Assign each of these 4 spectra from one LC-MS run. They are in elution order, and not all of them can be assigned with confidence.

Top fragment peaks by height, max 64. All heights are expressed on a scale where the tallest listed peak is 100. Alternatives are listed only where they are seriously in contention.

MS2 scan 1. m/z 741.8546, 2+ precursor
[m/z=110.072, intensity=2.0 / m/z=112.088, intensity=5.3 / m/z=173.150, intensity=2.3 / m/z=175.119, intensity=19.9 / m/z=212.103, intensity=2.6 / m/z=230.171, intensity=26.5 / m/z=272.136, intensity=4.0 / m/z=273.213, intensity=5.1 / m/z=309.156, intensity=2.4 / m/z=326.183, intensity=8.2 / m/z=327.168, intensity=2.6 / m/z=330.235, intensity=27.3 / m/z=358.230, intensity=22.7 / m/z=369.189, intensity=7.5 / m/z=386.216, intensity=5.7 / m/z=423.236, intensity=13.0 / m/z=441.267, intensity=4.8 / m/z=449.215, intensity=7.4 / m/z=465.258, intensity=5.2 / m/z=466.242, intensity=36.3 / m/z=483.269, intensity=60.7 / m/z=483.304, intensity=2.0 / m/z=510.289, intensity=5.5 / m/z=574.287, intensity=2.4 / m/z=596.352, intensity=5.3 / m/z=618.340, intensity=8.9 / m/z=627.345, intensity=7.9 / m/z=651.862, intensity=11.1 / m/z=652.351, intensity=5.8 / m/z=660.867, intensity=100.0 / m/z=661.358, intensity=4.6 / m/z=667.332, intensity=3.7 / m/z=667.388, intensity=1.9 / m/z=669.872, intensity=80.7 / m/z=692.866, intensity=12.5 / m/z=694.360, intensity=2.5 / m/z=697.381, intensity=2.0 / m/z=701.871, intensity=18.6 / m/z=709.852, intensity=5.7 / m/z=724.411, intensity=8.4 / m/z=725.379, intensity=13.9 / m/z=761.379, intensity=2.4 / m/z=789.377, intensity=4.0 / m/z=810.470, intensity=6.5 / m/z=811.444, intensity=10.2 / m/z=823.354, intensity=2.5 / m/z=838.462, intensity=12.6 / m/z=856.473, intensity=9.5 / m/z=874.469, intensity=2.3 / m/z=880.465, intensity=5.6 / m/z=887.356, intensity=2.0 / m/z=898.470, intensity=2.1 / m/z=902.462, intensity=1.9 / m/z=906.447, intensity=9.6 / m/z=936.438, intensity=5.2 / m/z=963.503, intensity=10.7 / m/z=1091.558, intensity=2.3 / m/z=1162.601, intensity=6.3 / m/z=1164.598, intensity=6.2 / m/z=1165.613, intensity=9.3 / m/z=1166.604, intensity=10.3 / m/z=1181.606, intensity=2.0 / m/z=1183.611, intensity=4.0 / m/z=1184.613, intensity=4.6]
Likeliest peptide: (+229.16)-QM(+15.99)S(+79.97)SGAIPPNR
Reliability: near certain, 98%
Formula: C55[13C]4H101N17[15N]O22PS | Theoretical neutral mass: 1481.6901 Da | Backbone bonds with an ion: 8 of 10
Annotation: 112.088 = Imm-R-NH3 | 175.119 = y(1) | 230.171 = tag ion | 272.136 = y(2)-NH3 | 309.156 = int PPN | 330.235 = a(1) | 358.230 = b(1) | 369.189 = y(3)-NH3 | 386.216 = y(3) | 441.267 = b(2)-CH4SO | 465.258 = y(4)-H2O | 466.242 = y(4)-NH3 | 483.269 = y(4) | 574.287 = b(3)-H3PO4 | 596.352 = y(5) | 667.388 = y(6) | 692.866 = p-H3PO4^2 | 709.852 = p-CH4SO^2 | 724.411 = y(7) | 789.377 = b(6)-H3PO4 | 811.444 = y(8) | 823.354 = b(6)-CH4SO | 880.465 = y(9)-H3PO4 | 887.356 = b(6) | 902.462 = b(7)-H3PO4 | 936.438 = b(7)-CH4SO

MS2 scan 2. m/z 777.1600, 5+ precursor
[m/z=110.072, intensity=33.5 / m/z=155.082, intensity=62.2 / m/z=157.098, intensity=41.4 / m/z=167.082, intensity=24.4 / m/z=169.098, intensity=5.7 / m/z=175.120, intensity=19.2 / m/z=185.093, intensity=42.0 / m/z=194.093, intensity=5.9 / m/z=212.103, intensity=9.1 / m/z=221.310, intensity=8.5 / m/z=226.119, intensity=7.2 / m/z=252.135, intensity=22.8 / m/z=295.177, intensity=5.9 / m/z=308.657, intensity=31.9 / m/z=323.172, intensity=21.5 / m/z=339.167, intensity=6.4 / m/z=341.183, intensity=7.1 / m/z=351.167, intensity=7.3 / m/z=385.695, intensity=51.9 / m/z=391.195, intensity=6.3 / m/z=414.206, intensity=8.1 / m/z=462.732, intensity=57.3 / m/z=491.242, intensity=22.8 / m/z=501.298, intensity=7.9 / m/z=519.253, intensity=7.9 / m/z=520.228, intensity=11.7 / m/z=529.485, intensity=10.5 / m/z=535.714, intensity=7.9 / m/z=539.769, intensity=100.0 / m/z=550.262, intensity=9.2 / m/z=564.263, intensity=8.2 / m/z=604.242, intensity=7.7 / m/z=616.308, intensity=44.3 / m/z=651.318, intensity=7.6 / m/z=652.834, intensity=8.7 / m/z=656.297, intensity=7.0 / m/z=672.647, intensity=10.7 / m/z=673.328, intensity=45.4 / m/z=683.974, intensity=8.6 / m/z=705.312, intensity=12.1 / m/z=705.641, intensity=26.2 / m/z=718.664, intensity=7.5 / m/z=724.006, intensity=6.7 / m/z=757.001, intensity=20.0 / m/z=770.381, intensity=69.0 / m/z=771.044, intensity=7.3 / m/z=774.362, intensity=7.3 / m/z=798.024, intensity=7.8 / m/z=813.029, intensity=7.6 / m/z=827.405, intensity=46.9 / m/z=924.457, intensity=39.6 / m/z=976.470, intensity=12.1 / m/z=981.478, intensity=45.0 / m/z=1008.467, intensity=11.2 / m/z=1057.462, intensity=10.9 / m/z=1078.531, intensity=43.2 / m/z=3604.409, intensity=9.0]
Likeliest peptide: (+229.16)-RDSDM(+15.99)AS(+79.97)HIQQPGGHGNPGPAPSPSPGPGPGPGASER
Reliability: toss-up, 45%
Runners-up: (+229.16)-RDS(+79.97)DM(+15.99)ASHIQQPGGHGNPGPAPSPSPGPGPGPGASER (long shot, 20%); (+229.16)-RDSDM(+15.99)ASHIQQPGGHGNPGPAPSPS(+79.97)PGPGPGPGASER (long shot, 20%); (+229.16)-RDSDM(+15.99)ASHIQQPGGHGNPGPAPS(+79.97)PSPGPGPGPGASER (long shot, 5%)
The peaks do not settle the modification site.
Annotation (first sequence): 110.072 = Imm-H | 155.082 = int PG | 157.098 = int PS-CO | 167.082 = int PS-H2O | 169.098 = int PA | 175.120 = y(1) | 185.093 = int PS | 212.103 = int NP | 226.119 = int QP | 252.135 = int PGP | 308.657 = y(6)^2 | 323.172 = int PGPA | 339.167 = int PSPG | 385.695 = y(8)^2 | 391.195 = y(3) | 414.206 = y(9)^2 | 462.732 = y(10)^2 | 491.242 = y(11)^2 | 501.298 = b(2) | 519.253 = y(5) | 520.228 = int PGGHGN | 535.714 = b(7)-H2O^2 | 539.769 = y(12)^2 | 564.263 = b(8)-H3PO4^2 | 604.242 = b(8)-H2O^2 | 616.308 = y(6) | 656.297 = y(7)-NH3 | 673.328 = y(7) | 705.312 = b(17)^3 | 705.641 = b(17)^3 M+1 | 770.381 = y(8) | 827.405 = y(9) | 924.457 = y(10) | 981.478 = y(11) | 1008.467 = b(17)-H3PO4^2 | 1057.462 = b(17)^2 | 1078.531 = y(12)

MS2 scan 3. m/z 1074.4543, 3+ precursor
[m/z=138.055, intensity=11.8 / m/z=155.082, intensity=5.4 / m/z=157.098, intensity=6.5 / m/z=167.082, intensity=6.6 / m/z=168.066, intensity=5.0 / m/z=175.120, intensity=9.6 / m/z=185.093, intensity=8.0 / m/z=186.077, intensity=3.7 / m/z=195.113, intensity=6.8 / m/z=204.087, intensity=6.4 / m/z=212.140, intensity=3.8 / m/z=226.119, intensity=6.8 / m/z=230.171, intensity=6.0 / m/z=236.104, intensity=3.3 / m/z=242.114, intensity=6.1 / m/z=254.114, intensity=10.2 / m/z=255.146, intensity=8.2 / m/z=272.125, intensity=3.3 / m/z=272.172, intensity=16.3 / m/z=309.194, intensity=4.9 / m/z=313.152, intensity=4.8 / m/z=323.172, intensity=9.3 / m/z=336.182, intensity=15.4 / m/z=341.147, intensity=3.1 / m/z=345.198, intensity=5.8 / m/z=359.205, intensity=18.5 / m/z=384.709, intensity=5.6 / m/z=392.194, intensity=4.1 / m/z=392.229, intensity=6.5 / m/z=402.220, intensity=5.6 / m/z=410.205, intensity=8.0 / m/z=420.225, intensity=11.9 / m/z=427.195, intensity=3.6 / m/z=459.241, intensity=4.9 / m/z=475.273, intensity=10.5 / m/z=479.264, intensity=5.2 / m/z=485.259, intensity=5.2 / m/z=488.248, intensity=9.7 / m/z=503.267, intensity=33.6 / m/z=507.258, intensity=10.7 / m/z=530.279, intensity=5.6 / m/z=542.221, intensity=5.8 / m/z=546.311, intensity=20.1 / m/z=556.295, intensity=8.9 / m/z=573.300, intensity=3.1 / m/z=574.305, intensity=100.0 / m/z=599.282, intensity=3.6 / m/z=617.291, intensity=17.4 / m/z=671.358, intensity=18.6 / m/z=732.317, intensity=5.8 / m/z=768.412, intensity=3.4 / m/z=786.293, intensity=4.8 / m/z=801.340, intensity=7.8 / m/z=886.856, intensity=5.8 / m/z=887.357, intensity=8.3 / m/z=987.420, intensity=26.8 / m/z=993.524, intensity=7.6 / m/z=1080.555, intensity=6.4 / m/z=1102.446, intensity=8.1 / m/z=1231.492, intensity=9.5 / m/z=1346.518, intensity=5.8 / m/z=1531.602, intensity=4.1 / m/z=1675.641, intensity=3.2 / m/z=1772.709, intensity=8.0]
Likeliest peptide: (+229.16)-DGTAPPPQSPSSPGSGQDEDWS(+79.97)DEESPR
Reliability: near certain, 99%
Formula: C127[13C]4H195N35[15N]O57P | Theoretical neutral mass: 3220.3309 Da | Backbone bonds with an ion: 14 of 27
Annotation: 155.082 = int PG | 157.098 = int SP-CO | 167.082 = int SP-H2O | 175.120 = y(1) | 185.093 = int SP | 195.113 = int PP | 226.119 = int PQ | 230.171 = tag ion | 242.114 = int SPG | 254.114 = int SPS-H2O | 255.146 = y(2)-NH3 | 272.125 = int SPS | 272.172 = y(2) | 313.152 = int PQS | 323.172 = int PPQ | 345.198 = b(1) | 359.205 = y(3) | 402.220 = b(2) | 410.205 = int PPQS | 420.225 = int PPPQ | 427.195 = int PGSGQ | 475.273 = a(3) | 485.259 = b(3)-H2O | 488.248 = y(4) | 503.267 = b(3) | 507.258 = int PPPQS | 542.221 = int PGSGQD | 546.311 = a(4) | 556.295 = b(4)-H2O | 574.305 = b(4) | 599.282 = y(5)-H2O | 617.291 = y(5) | 671.358 = b(5) | 732.317 = y(6) | 768.412 = b(6) | 801.340 = y(7)-H3PO4 | 886.856 = y(16)-H3PO4^2 | 887.357 = y(16)-H3PO4^2 M+1 | 987.420 = y(8)-H3PO4 | 993.524 = b(8) | 1080.555 = b(9) | 1102.446 = y(9)-H3PO4 | 1231.492 = y(10)-H3PO4 | 1346.518 = y(11)-H3PO4 | 1531.602 = y(13)-H3PO4 | 1675.641 = y(15)-H3PO4 | 1772.709 = y(16)-H3PO4

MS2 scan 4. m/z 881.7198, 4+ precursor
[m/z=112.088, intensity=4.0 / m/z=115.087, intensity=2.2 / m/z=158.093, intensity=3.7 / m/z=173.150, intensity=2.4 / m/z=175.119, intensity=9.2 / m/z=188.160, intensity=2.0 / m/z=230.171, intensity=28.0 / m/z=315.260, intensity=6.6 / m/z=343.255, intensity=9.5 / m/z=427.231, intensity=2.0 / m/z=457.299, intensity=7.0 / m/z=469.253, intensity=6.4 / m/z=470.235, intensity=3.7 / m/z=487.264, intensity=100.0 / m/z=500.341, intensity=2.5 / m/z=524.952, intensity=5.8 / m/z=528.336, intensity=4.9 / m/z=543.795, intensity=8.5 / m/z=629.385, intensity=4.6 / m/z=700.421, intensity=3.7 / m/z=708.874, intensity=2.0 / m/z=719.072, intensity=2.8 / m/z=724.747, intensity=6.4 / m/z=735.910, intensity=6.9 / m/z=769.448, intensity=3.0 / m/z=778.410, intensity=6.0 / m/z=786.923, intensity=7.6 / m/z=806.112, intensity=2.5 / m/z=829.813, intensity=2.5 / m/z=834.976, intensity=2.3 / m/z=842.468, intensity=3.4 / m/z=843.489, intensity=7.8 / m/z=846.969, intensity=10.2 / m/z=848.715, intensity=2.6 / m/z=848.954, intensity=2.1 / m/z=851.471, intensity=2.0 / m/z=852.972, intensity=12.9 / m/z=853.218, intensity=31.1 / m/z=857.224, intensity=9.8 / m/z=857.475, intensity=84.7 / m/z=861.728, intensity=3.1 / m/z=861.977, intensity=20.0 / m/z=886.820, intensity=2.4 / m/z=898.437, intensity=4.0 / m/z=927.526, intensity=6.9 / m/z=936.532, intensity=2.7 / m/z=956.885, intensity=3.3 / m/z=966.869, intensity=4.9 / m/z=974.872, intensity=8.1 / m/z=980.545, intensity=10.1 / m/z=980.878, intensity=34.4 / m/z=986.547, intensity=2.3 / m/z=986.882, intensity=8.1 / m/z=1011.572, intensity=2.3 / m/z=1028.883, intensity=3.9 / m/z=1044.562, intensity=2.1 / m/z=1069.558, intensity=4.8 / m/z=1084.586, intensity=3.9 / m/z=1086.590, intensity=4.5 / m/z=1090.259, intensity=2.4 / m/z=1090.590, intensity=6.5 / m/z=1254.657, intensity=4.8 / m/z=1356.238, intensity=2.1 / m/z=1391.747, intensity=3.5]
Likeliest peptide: (+229.16)-LNATAS(+79.97)LEQDK(+229.16)IEPPRAPRPQADPSAGR
Reliability: very likely, 90%
Formula: C142[13C]8H250N43[15N]2O50P | Theoretical neutral mass: 3522.8350 Da | Backbone bonds with an ion: 10 of 27
Annotation: 112.088 = Imm-R-NH3 | 158.093 = y(1)-NH3 | 175.119 = y(1) | 230.171 = tag ion | 315.260 = a(1) | 343.255 = b(1) | 457.299 = b(2) | 469.253 = y(5)-H2O | 470.235 = y(5)-NH3 | 487.264 = y(5) | 500.341 = a(3) | 524.952 = y(15)^3 | 528.336 = b(3) | 629.385 = b(4) | 700.421 = b(5) | 724.747 = y(18)^3 | 769.448 = b(6)-H3PO4 | 778.410 = y(15)-NH3^2 | 786.923 = y(15)^2 | 857.224 = p-H3PO4^4 | 898.437 = y(9) | 927.526 = b(13)-H3PO4^2 | 1011.572 = b(8)-H3PO4 | 1254.657 = b(10)-H3PO4

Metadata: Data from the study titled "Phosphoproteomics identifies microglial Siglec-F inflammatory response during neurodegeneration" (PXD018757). Species: Mus musculus. Protein digestion was performed with trypsin. Acquired with HCD fragmentation.